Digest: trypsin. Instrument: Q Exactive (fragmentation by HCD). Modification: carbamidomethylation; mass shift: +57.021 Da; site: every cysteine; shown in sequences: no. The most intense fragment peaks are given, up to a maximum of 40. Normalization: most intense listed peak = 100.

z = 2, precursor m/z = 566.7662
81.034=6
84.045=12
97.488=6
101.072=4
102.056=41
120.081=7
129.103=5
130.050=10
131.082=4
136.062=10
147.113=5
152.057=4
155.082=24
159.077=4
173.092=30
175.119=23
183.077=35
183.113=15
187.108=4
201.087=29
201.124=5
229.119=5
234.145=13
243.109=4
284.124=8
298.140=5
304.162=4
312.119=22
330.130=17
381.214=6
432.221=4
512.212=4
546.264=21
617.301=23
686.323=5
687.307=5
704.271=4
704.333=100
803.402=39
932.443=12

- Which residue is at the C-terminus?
  Arginine [R].

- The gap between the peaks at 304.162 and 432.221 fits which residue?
  gap=128.059; residue=glutamine (Q); residue mass=128.059

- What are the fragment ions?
  704.333 = y6+, 102.056 = a1+, 803.402 = y7+, 183.077 = b2-H2O+, 173.092 = a2+, 201.087 = b2+, 175.119 = y1+, 617.301 = y5+, 312.119 = b3-H2O+, 546.264 = y4+, 330.130 = b3+, 84.045 = E-H2O immonium, 932.443 = y8+, 686.323 = y6-H2O+, 229.119 = internal EV, 687.307 = y6-NH3+, 201.124 = internal EV-CO, 432.221 = y3+, 243.109 = internal NQ, 187.108 = internal VS, 131.082 = internal SA-CO, 304.162 = y2+, 159.077 = internal SA, 101.072 = Q immonium

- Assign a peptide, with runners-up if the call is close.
  EAEVSANQER
Probability correct: 0.99
Other contenders: none

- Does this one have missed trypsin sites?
  Zero.

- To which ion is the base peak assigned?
  The m/z 704.333 peak is y6+, meaning the last 6 residues (SANQER), charge 1+.

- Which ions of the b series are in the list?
  b2 and b3.